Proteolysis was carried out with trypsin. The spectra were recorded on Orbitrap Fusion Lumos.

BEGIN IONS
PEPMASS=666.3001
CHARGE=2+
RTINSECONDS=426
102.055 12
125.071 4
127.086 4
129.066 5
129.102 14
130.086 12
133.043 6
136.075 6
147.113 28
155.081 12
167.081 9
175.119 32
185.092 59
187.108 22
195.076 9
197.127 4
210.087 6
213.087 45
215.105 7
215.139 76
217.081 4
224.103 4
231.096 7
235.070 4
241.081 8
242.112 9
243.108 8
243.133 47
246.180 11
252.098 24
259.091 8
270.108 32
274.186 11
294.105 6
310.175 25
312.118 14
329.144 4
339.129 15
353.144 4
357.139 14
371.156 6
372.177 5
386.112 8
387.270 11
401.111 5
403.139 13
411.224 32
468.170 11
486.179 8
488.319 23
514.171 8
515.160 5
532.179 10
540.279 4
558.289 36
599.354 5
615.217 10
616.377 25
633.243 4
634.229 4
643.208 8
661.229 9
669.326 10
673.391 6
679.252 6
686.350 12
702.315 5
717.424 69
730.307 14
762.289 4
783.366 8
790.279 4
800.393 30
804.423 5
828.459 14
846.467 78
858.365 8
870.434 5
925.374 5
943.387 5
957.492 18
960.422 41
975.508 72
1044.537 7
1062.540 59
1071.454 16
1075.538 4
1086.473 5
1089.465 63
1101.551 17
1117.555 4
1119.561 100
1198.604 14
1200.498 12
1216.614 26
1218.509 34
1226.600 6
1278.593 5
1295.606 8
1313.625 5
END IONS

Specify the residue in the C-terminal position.
It is lysine (K).

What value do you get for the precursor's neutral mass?
The expression (m/z − 1.00728) × 2 evaluates to 1330.586 Da.

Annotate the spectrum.
147.113 [y1], 310.175 [y2], 411.224 [y3], 558.289 [y4], 686.350 [y5], 800.393 [y6], 960.422 [y7], 1089.465 [y8], 1218.509 [y9], 243.133 [b2], 372.177 [b3], 129.102 [y1-H2O], 130.086 [y1-NH3], 540.279 [y4-H2O], 669.326 [y5-NH3], 783.366 [y6-NH3], 1071.454 [y8-H2O], 1200.498 [y9-H2O], 215.139 [a2], 403.139 [int C(+57.02)NQ], 532.179 [int EC(+57.02)NQ], 102.055 [imm. E], 133.043 [imm. C(cam)], 136.075 [imm. Y]

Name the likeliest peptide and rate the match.
IEEC(+57.02)NQFTYK 99%